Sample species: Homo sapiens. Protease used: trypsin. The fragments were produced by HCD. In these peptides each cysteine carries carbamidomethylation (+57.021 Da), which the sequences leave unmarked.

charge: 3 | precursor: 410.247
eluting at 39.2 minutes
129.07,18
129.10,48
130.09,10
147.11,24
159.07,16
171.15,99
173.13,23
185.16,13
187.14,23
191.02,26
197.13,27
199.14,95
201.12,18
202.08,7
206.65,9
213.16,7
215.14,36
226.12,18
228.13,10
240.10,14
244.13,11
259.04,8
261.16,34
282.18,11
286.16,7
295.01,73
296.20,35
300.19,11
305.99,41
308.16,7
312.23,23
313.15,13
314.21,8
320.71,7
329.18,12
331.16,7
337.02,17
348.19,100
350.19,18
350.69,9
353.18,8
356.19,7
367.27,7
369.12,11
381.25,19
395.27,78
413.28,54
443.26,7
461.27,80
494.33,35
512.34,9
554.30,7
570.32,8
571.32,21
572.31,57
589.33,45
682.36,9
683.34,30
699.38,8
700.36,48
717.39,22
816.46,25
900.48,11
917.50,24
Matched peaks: 147.11 (y(1) +K), 261.16 (y(2) +N), 348.19 (y(3) +S), 461.27 (y(4) +L), 589.33 (y(5) +Q), 717.39 (y(6) +Q), 816.46 (y(7) +V), 917.50 (y(8) +T), 199.14 (b(2) +VV), 312.23 (b(3) +I), 413.28 (b(4) +T), 512.34 (b(5) +V), 129.10 (y(1)-H2O), 130.09 (y(1)-NH3), 244.13 (y(2)-NH3), 331.16 (y(3)-NH3), 443.26 (y(4)-H2O), 571.32 (y(5)-H2O), 572.31 (y(5)-NH3), 286.16 (y(5)-H2O(2+)), 699.38 (y(6)-H2O), 700.36 (y(6)-NH3), 350.19 (y(6)-H2O(2+)), 350.69 (y(6)-NH3(2+)), 900.48 (y(8)-NH3), 395.27 (b(4)-H2O), 494.33 (b(5)-H2O), 171.15 (a(2)), 173.13 (internal-TV-CO), 185.16 (internal-VI-CO), 187.14 (internal-IT-CO), 197.13 (internal-IT-H2O), 201.12 (internal-TV), 202.08 (internal-SN), 213.16 (internal-VI), 215.14 (internal-IT), 228.13 (internal-VQ), 296.20 (internal-VIT-H2O), 314.21 (internal-VIT), 329.18 (internal-TVQ), 356.19 (internal-VQQ)
Peptide: VVITVQQLSNK [near certain, 99%]
Mods: none | Formula: C54H97N15O17 | Intensity explained: 76% | Protein: Rab GTPase-activating protein 1-like (RABGAP1L, Q5R372) | Taxon: Homo sapiens | Observed mass: 1227.719 Da | Order not fixed by the main ion series: none